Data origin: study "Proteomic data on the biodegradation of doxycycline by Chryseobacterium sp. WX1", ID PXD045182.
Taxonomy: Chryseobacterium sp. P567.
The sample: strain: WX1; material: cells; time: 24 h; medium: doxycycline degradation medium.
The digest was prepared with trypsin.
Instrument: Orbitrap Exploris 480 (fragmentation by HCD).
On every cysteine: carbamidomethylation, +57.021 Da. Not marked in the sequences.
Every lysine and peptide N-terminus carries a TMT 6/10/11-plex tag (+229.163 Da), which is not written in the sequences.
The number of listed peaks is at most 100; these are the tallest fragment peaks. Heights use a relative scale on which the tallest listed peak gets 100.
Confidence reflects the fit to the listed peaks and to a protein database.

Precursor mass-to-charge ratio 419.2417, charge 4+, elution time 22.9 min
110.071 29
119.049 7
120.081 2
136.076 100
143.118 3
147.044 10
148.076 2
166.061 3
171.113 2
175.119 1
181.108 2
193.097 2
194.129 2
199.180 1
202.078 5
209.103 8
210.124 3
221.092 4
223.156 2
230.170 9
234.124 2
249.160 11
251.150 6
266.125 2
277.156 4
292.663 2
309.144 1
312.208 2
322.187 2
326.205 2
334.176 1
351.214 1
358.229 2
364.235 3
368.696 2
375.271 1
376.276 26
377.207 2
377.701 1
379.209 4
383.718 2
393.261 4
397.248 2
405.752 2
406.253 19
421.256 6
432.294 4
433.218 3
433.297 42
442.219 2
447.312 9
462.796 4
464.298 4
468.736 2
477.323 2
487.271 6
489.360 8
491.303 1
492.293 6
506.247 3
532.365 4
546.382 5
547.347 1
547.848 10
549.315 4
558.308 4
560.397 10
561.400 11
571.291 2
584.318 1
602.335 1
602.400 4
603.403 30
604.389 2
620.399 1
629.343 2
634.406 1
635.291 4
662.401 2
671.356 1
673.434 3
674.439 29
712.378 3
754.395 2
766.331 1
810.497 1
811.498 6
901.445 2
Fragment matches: y2 = 433.297 | y1 = 376.276 | intact tag = 230.170 | b2 = 487.271 | y3 = 532.365 | b1 = 358.229 | b5-H2O = 754.395 | b6 = 901.445 | b3 = 584.318 | b4 = 671.356
Interpretation: QEPSTEAAVVGK 98%
Theoretical neutral mass: 1672.9401 Da
Error: -1.5 ppm
Backbone bonds with an ion: 8 of 11
Measured neutral mass: 1672.938 Da
Order not fixed by the main ion series: T5-E6, A7-V9